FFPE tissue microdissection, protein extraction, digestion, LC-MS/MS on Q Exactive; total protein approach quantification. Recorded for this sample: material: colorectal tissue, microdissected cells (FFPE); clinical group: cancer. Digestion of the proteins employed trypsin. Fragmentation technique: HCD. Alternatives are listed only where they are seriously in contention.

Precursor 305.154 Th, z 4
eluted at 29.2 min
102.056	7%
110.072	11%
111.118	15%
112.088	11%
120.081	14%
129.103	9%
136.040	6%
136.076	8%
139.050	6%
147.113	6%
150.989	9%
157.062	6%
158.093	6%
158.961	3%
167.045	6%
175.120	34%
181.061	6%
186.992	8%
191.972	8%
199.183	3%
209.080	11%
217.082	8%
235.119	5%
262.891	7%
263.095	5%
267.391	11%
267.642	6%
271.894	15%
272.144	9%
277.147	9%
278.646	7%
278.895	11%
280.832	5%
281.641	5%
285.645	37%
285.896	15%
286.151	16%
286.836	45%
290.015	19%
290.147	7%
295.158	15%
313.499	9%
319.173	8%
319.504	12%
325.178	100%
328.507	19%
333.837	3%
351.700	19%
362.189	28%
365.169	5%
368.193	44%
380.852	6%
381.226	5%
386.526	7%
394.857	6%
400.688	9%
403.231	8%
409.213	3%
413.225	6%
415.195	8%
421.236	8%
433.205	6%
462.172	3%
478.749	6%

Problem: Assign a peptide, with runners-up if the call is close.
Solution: DEDRLREER (prob. 0.99)

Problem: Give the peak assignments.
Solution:
102.056 → E immonium
112.088 → R-NH3 immonium
158.093 → y1-NH3
175.120 → y1
217.082 → a2
286.151 → y2-H2O
286.836 → y6+++
295.158 → y4++
325.178 → y7+++
351.700 → y5++
368.193 → y8+++
415.195 → y3-H2O
421.236 → y6-NH3++
433.205 → y3
478.749 → y7-NH3++